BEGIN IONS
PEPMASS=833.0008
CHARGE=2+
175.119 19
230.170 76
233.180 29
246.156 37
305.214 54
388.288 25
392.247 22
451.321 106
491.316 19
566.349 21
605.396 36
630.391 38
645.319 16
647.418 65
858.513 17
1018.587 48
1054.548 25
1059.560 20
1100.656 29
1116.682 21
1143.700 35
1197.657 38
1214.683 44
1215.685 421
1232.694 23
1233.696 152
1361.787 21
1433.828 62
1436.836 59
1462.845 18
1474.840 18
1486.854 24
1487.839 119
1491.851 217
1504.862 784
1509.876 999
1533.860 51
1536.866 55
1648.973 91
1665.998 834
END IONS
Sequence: [+304.2071]-SVRPNLQDK[+304.2071]
P(correct): 90%
Also possible: none found
Monoisotopic mass: 1663.9866 Da
Precursor mass error: +0.2 ppm
Matched intensity: 10%
Backbone bonds with an ion: 6 of 8
Peak annotations: 305.214 whole tag | 392.247 b1 | 451.321 y1 | 491.316 b2 | 566.349 y2 | 630.391 b3-17 | 647.418 b3 | 858.513 b5 | 1018.587 y6 | 1197.657 b8-17 | 1214.683 b8

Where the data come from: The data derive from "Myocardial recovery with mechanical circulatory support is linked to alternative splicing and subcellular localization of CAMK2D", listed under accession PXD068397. Sampled organism(s): Homo sapiens. Proteins were proteolysed with trypsin. The instrument used was Q Exactive HF-X. Fragment m/z values are singly charged equivalents where a charge could be assigned, and as recorded otherwise.